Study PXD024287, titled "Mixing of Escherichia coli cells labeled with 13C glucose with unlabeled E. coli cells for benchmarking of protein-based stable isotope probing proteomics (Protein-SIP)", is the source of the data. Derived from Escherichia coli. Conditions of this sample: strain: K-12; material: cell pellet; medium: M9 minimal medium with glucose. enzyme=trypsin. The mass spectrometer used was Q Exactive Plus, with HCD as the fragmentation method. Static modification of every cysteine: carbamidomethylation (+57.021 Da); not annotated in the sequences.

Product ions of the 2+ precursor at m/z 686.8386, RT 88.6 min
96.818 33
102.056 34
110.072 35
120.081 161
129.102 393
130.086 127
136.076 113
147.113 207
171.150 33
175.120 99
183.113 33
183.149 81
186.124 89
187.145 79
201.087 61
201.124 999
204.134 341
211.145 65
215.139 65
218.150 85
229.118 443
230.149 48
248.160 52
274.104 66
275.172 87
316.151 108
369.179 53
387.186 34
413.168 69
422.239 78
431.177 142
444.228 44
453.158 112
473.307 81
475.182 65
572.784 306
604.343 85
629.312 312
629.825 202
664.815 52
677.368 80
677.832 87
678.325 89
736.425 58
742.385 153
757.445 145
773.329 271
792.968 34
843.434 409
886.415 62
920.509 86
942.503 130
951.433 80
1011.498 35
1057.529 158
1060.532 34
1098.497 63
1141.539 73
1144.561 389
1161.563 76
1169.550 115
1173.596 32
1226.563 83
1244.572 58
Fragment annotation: none made
Suggested sequence: no confident match
Observed mass: 1371.663 Da